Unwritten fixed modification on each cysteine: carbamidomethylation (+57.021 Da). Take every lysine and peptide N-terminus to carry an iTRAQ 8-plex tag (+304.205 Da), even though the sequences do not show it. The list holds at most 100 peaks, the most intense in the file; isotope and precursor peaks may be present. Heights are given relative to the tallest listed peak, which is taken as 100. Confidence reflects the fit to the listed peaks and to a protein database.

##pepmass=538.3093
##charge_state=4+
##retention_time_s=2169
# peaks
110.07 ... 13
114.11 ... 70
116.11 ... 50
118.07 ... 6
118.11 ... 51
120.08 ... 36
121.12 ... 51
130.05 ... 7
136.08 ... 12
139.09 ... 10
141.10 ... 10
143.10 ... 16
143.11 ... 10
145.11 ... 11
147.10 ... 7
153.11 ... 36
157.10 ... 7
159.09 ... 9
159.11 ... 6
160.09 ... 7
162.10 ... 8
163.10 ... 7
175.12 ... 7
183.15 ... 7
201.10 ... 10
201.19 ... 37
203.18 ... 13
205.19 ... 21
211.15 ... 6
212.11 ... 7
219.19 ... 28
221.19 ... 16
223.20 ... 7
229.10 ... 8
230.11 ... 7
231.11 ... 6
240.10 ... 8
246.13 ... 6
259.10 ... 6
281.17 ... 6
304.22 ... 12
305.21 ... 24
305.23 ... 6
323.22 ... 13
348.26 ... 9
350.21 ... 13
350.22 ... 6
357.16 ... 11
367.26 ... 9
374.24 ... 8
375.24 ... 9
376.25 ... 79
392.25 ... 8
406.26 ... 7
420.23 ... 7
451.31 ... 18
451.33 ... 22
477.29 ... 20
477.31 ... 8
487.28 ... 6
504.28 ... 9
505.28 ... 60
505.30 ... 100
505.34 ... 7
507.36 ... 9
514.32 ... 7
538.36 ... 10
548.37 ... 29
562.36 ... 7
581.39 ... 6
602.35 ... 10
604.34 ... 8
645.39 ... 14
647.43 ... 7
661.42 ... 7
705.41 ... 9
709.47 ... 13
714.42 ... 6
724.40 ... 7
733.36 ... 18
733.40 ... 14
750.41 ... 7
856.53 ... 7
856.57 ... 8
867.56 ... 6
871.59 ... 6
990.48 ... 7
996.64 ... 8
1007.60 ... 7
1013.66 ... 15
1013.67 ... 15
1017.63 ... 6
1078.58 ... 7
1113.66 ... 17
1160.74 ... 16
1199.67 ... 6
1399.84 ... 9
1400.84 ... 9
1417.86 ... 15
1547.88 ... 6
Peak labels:
reporter ion 114.11
reporter ion 116.11
reporter ion 118.11
reporter ion 121.12
a_1 348.26
int PMQ 357.16
b_1 376.25
y_1 451.33
a_2 477.29
b_2-H2O 487.28
b_2 505.30
y_2 548.37
b_3 602.35
y_8++ 645.39
y_3 647.43
b_4 733.40
b_6 990.48
y_6-NH3 996.64
y_6 1013.67
y_7 1160.74
y_9-H2O 1399.84
y_9-H2O 13C 1400.84
y_9 1417.86
Ranking:
- AEPMQEFPIRVPK (99%)
Modified residues: only the fixed ones | Monoisotopic mass: 2149.2179 Da | Mass error: -4.6 ppm | Cleavages seen: 10 of 12 | Protein match: Formin homology 2 domain containing 1 (FHOD1, A0ABI7W7X1) | Taxon: Felis catus | Neutral mass: 2149.208 Da | Order not shown by the fragments: P8-R10

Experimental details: Sample origin: Felis catus. Sample conditions: time: 7 days post-infection. Digestion: trypsin. The mass spectrometer was TripleTOF 5600.